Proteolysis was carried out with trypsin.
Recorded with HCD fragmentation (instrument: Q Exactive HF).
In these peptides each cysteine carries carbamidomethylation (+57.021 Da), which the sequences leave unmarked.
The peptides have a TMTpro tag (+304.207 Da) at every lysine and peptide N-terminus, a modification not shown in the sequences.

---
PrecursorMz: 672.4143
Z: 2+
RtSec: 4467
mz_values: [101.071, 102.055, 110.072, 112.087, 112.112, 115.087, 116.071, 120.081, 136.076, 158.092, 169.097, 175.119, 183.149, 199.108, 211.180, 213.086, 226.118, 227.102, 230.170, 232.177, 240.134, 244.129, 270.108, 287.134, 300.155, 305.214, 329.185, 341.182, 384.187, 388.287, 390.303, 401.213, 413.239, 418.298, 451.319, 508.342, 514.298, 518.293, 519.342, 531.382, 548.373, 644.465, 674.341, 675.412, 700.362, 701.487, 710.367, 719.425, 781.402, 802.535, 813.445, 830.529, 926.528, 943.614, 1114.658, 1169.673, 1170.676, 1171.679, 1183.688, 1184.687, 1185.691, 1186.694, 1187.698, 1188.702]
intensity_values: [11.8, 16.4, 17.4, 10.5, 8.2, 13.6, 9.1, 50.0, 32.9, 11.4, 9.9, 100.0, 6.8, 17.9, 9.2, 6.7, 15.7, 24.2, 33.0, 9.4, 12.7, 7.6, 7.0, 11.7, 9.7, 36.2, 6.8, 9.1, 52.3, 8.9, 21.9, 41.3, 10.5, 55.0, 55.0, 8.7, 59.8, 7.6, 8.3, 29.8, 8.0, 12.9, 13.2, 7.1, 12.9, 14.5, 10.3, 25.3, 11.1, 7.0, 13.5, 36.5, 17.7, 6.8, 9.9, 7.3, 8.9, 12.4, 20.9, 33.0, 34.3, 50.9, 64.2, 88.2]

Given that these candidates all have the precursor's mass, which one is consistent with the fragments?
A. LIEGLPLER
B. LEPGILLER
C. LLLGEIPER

Answer: C
The number of matched b and y ions is 7 for A, 3 for B and 12 for C.

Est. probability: 99%
What each peak is:
  175.119 y1+
  401.213 y3+
  514.298 y4+
  700.362 y6+
  813.445 y7+
  926.528 y8+
  418.298 b1+
  531.382 b2+
  644.465 b3+
  701.487 b4+
  830.529 b5+
  943.614 b6+
  158.092 y1-NH3+
  287.134 y2-NH3+
  384.187 y3-NH3+
  390.303 a1+
  802.535 a5+
  300.155 LGE internal
  413.239 LLGE internal
  102.055 immonium E
  112.087 immonium R-NH3
  305.214 intact tag